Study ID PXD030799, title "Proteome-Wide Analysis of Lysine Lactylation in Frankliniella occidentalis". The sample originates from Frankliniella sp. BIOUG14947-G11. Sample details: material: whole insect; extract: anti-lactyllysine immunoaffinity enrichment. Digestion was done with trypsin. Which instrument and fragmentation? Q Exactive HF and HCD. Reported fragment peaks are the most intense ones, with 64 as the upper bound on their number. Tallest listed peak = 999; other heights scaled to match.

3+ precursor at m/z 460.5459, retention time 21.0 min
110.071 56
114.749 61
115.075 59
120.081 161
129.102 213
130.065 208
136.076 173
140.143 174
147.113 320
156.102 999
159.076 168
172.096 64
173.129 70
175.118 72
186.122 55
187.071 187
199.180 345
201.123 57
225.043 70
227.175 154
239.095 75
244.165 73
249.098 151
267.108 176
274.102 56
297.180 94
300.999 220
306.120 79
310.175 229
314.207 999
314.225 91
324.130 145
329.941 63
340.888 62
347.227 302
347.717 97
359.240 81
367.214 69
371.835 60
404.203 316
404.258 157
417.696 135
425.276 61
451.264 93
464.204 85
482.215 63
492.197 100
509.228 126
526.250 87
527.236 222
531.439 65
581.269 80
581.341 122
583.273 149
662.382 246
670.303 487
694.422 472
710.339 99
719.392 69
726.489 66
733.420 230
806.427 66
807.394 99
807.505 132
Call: EHGWK[+72.0211]SGSEYK [strong]
Molecular formula: C61H86N16O21
Share of listed intensity explained: 24%
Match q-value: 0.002
Cleavage: one end was not made by the enzyme
Stretches of unproven order: E1-H2, W4-K5, S8-E9
Peaks accounted for: 110.071 is H immonium, 129.102 is y1-H2O+, 136.076 is Y immonium, 147.113 is y1+, 249.098 is b2-H2O+, 267.108 is b2+, 274.102 is internal-GSE, 306.120 is b3-H2O+, 310.175 is y2+, 324.130 is b3+, 492.197 is b4-H2O+, 509.228 is y4-NH3+, 526.250 is y4+, 583.273 is y5+, 670.303 is y6+